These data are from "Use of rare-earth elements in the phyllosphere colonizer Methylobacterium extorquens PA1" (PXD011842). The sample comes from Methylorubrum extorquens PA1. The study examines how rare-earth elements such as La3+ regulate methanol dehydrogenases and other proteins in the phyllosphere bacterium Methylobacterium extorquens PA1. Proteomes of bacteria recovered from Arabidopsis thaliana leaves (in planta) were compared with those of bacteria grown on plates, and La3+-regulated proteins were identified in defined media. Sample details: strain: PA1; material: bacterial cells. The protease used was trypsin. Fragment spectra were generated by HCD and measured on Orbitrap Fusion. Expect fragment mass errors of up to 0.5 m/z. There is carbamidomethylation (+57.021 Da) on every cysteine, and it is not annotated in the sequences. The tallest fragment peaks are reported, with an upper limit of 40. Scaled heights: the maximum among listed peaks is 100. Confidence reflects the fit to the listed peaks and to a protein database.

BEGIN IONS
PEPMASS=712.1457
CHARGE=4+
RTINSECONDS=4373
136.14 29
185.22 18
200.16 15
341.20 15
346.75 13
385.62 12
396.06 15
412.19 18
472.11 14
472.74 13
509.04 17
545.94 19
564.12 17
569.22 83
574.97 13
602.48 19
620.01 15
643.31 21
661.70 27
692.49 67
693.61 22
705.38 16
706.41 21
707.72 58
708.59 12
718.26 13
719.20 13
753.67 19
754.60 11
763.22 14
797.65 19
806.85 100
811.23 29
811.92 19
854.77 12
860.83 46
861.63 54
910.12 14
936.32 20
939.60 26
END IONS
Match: VLQAVTTAGYTEPTPIQAQAIPHVLAR
Certainty: 0.60
Runners-up: nothing close
Precursor neutral mass: 2844.554 Da
Ions assigned: 806.85 y15++, 692.49 y6, 136.14 Y immonium, 693.61 y6 M+1, 602.48 y11++, 797.65 y15-H2O++, 412.19 b4, 185.22 a2, 341.20 b3, 472.11 y13+++, 346.75 y6++